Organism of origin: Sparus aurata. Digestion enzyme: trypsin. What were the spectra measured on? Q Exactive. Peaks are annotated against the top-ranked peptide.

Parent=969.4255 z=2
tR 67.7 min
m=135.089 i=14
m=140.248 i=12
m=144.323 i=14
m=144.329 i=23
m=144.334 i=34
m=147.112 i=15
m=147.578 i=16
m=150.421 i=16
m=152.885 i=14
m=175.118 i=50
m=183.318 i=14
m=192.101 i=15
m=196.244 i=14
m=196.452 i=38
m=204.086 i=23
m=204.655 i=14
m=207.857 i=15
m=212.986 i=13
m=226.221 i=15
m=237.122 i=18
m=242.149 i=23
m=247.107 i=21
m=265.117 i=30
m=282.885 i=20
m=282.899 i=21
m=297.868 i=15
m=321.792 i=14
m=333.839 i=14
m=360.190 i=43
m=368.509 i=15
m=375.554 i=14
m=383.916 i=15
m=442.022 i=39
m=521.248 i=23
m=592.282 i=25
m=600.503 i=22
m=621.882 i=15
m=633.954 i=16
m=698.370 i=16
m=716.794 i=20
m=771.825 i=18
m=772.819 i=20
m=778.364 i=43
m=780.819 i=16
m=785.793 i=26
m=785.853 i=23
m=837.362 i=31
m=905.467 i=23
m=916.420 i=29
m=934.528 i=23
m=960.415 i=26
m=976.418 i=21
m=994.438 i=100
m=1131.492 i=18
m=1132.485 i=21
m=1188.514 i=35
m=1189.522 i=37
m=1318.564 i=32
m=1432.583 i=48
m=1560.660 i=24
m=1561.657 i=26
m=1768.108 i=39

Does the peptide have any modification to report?
Yes, the peptide has carbamidomethylation on C14.

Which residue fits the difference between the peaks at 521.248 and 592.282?
A difference of 71.034 is observed; it matches alanine (A), residue mass 71.037.

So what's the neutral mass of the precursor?
Taking the proton mass 1.00728 off the m/z and then multiplying by 2 gives 1936.836 Da.

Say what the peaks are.
- 175.118: y1 +R
- 521.248: y4 +SC[+57.0215]V
- 592.282: y5 +A
- 778.364: y6 +W
- 994.438: y8 +SE
- 1131.492: y9 +H
- 1188.514: y10 +G
- 1432.583: y12 +DE
- 716.794: y12^2+
- 1560.660: y13 +Q
- 780.819: y13^2+
- 837.362: y14^2+ +I
- 265.117: b2 +YT
- 976.418: y8-18
- 771.825: y13-18^2+
- 247.107: b2-18
- 360.190: b3-18
- 237.122: a2
- 960.415: parent-18^2+
- 242.149: internal IQ
- 1189.522: y10 iso1
- 1561.657: y13 iso1

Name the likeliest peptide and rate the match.
YTIQDEGHSEWASC[+57.0215]VR 0.99

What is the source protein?
Small ribosomal subunit protein RACK1 (RACK1, A0A671VDH3), residues 140 to 155; number of other genes with the same peptide: 1.

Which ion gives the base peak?
The peak at m/z 994.438 belongs to y8, i.e. the last 8 residues (SEWASCVR), charge 1+.

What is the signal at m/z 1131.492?
At m/z 1131.492 the ion is y9, which denotes the last 9 residues (HSEWASCVR), charge 1+.

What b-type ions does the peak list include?
b2.